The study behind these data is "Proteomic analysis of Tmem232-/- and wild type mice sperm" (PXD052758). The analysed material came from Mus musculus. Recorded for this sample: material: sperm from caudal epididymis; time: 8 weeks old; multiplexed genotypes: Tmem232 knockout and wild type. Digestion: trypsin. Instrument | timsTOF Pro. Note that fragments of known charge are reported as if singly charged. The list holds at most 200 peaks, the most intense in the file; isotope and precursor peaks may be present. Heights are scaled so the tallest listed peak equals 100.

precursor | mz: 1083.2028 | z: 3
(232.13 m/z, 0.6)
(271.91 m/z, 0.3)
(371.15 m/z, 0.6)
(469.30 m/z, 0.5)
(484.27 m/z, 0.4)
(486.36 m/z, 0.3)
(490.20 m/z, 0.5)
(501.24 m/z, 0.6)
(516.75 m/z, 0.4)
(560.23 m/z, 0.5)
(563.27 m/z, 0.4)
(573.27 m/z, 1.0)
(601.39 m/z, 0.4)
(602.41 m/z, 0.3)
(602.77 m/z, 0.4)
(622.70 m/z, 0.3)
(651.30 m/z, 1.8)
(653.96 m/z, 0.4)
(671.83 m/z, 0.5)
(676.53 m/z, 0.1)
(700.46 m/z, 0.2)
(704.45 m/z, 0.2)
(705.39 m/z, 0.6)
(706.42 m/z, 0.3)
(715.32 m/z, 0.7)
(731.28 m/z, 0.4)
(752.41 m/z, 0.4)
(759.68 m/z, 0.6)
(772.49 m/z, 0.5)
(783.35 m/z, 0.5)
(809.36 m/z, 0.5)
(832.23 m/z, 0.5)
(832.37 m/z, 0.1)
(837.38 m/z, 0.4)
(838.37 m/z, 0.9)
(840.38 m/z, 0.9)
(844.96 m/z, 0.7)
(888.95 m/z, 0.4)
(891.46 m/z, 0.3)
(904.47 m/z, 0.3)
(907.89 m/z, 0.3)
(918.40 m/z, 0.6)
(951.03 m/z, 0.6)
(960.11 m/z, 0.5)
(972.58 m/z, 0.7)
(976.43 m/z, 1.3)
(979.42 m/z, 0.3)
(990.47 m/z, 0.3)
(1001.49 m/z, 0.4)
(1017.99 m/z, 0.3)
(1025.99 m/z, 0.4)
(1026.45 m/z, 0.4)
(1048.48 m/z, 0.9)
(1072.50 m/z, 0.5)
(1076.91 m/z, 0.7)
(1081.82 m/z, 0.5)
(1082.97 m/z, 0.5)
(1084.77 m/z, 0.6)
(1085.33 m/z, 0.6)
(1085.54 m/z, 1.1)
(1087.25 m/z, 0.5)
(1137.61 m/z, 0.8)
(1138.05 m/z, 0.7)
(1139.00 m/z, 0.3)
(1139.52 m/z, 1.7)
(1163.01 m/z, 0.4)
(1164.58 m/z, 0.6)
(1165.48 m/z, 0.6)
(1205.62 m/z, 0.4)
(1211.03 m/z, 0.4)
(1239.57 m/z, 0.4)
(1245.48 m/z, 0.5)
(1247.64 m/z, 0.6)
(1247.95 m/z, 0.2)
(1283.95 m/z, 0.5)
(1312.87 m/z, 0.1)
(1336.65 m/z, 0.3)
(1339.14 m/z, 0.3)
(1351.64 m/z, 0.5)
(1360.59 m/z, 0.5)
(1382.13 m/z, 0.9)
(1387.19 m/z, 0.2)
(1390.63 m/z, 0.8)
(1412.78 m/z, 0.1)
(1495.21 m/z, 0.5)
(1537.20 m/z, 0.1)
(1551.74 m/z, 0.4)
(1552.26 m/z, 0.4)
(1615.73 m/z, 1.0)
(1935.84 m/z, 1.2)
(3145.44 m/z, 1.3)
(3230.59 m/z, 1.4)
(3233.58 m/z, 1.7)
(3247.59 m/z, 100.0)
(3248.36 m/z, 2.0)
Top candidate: FRPGDEHHPEVQADGYVDNLAEAVDLLLK, 60%
Peak assignments: prec = 3247.59 | b11^2 = 651.30 | b8 = 976.43 | b5 = 573.27 | b14 = 1615.73 | b12^2 = 715.32 | b16^2 = 918.40 | y5 = 601.39 | b20^2 = 1139.00 | y4 = 486.36 | y25-NH3^2 = 1387.19 | y6 = 700.46 | y13 = 1412.78